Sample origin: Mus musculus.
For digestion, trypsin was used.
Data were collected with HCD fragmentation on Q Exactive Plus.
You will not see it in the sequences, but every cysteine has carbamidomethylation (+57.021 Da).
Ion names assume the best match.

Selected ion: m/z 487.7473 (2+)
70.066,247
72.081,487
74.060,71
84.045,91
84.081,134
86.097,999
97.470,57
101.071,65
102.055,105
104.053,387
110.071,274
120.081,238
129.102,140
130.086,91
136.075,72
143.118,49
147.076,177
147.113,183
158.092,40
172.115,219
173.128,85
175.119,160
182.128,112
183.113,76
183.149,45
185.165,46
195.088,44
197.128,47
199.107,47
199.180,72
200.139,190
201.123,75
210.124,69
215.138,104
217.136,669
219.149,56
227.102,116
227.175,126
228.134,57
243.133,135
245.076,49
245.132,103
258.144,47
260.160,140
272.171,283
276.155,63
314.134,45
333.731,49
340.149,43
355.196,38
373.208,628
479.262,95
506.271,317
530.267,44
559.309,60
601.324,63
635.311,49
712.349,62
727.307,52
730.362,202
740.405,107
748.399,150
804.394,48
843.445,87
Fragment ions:
70.066: immonium P
84.045: immonium E-H2O
84.081: immonium K-NH3
86.097: immonium L/I
102.055: immonium E
104.053: immonium M
129.102: y1-H2O
130.086: y1-NH3
147.113: y1
199.107: internal PQ(deam)-CO
215.138: internal LE-CO
217.136: a2
227.102: internal PQ(deam)
243.133: internal LE
245.132: b2
258.144: y2-H2O
276.155: y2
355.196: y3-H2O
373.208: y3
601.324: y5
712.349: y6-H2O
730.362: y6
843.445: y7
Peptide matches:
  MLEIDPQ(deam)K: high
Calculated monoisotopic mass: 973.4790 Da
Matched intensity: 51%
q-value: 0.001
Measured neutral mass: 973.480 Da
Residues whose order the peaks leave open: I4-D5